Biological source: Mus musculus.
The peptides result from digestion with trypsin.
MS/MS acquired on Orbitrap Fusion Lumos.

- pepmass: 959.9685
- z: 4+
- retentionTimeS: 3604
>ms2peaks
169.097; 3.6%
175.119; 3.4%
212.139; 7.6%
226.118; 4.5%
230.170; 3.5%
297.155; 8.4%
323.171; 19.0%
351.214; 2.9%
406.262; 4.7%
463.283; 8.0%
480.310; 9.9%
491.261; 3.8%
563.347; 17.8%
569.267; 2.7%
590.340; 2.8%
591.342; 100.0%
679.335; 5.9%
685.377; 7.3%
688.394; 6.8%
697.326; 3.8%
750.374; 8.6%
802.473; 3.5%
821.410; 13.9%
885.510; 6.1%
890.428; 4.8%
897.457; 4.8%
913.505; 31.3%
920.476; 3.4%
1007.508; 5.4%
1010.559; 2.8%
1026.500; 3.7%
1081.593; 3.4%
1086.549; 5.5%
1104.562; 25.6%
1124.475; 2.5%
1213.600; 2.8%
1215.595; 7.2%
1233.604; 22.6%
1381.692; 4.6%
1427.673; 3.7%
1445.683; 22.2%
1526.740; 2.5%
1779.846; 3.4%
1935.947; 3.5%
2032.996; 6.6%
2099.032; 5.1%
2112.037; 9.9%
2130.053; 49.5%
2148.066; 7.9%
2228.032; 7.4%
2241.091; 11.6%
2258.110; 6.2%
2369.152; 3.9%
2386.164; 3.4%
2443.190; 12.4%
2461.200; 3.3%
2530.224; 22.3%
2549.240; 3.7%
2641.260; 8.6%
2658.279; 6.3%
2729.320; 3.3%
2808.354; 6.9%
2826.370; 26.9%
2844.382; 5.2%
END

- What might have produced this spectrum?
  (tmtpro)-TGQPPQPAQSGQQPPRPPAS(ph)PDEPSVAASSVGSSR [99%]

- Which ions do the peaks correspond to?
  175.119: y1; 679.335: y7; 750.374: y8; 821.410: y9; 920.476: y10; 1007.508: y11; 1104.562: y12; 1233.604: y13; 1445.683: y15; 2228.032: y22; 406.262: b1; 463.283: b2; 591.342: b3; 688.394: b4; 913.505: b6; 1010.559: b7; 1081.593: b8; 1086.549: y12-H2O; 1215.595: y13-H2O; 1427.673: y15-H2O; 1779.846: y19-H3PO4; 890.428: y19-H3PO4 2+; 1935.947: y20-H3PO4; 2032.996: y21-H3PO4; 2130.053: y22-H3PO4; 2258.110: y23-H3PO4; 2386.164: y24-H3PO4; 2443.190: y25-H3PO4; 2530.224: y26-H3PO4; 2658.279: y27-H3PO4; 2729.320: y28-H3PO4; 2826.370: y29-H3PO4; 563.347: a3; 885.510: a6; 169.097: int PA; 226.118: int QP; 297.155: int QPA; 323.171: int QPP; 351.214: int PPR; 491.261: int PPQPA; 569.267: int PAQSGQ